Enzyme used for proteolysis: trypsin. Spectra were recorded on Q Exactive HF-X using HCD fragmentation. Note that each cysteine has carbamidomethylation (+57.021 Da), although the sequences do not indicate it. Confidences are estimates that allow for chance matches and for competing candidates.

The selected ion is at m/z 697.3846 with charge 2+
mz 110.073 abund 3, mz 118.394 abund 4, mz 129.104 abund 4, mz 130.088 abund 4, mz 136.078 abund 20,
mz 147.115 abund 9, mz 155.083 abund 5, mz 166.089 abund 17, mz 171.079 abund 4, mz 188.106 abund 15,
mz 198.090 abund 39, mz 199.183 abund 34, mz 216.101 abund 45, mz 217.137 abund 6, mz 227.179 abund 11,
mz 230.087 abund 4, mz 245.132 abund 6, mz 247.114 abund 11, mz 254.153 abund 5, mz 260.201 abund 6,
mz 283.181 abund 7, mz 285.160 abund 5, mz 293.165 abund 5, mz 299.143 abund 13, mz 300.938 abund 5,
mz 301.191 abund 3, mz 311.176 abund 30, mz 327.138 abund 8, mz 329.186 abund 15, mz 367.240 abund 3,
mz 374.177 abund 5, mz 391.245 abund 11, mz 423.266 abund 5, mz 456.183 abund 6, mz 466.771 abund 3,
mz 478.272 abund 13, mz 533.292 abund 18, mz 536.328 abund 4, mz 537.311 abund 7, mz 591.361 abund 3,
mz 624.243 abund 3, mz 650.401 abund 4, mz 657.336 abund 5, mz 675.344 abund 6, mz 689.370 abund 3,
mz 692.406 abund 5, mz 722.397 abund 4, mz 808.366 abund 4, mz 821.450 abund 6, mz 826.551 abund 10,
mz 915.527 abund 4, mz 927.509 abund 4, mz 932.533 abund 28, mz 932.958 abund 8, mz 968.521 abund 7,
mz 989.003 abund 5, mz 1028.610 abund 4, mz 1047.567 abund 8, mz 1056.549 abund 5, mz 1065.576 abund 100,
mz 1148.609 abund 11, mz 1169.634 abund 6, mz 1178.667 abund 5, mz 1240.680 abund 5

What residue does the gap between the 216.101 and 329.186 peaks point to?
The separation is 113.085, consistent with leucine or isoleucine (L/I) at residue mass 113.084.

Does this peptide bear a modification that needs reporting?
No, nothing to report.

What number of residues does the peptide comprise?
The peptide has 12 residues.

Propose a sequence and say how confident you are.
NTIPFETLSPFK (99%)

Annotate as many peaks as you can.
147.115 = y1 | 478.272 = y4 | 591.361 = y5 | 692.406 = y6 | 821.450 = y7 | 968.521 = y8 | 1065.576 = y9 | 533.292 = y9^2 | 1178.667 = y10 | 216.101 = b2 | 329.186 = b3 | 129.104 = y1-H2O | 130.088 = y1-NH3 | 1047.567 = y9-H2O | 198.090 = b2-H2O | 311.176 = b3-H2O | 188.106 = a2 | 301.191 = a3 | 217.137 = PF-CO internal | 245.132 = PF internal | 374.177 = PFE internal | 675.344 = PFETLS internal
Looks chimeric with: VM[+15.9949]TDPIADFLTR, charge 2, m/z 697.87; its peaks: 247.114 = b2 | 536.328 = y4 | 722.397 = y6 | 932.533 = y8 | 1148.609 = y10